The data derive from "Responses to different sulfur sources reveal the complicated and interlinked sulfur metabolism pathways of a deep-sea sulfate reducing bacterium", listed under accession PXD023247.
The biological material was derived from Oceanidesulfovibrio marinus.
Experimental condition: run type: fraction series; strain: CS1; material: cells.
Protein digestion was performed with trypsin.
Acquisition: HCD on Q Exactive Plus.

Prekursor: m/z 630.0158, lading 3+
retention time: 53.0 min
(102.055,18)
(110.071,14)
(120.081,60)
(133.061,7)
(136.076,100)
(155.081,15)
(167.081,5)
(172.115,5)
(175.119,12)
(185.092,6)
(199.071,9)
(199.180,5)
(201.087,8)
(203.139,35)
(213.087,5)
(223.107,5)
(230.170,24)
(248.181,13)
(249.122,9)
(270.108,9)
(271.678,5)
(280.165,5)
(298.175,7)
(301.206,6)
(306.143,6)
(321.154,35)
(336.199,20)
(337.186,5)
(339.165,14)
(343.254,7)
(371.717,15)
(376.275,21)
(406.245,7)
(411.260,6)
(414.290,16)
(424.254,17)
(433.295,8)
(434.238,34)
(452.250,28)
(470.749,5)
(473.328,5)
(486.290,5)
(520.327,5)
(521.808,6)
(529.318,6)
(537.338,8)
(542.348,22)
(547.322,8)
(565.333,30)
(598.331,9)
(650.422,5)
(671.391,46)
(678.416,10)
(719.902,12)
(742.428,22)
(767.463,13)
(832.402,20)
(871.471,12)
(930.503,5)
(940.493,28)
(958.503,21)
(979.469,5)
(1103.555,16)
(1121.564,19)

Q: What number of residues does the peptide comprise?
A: Length: 16 residues.

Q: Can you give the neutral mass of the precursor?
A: Neutral mass = 3 × (m/z − 1.00728) = 1887.026 Da.

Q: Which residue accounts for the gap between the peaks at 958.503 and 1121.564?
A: Taking the difference yields 163.061, in agreement with tyrosine (Y), residue mass 163.063.

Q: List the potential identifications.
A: (tmt)-AIQEAESYPGPSLIIA (prob. 0.99)

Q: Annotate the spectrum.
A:
  203.139 y(2)
  767.463 y(8)
  301.206 b(1)
  414.290 b(2)
  542.348 b(3)
  671.391 b(4)
  742.428 b(5)
  871.471 b(6)
  958.503 b(7)
  1121.564 b(8)
  940.493 b(7)-H2O
  1103.555 b(8)-H2O
  930.503 a(7)
  280.165 int PSL-H2O
  298.175 int PSL
  339.165 int PGPS
  411.260 int PSLI
  452.250 int PGPSL
  565.333 int PGPSLI
  102.055 Imm-E
  136.076 Imm-Y
  230.170 cleaved tag

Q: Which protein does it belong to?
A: Pyruvate:ferredoxin oxidoreductase (nifJ, A0ABX6NC80), residues 1056 to 1071.

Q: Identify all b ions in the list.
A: b1, b2, b3, b4, b5, b6, b7 and b8.

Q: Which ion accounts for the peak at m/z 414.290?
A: The ion observed at m/z 414.290 is b(2). It represents the first 2 residues (AI), charge 1+.

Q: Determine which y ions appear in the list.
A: y2 and y8.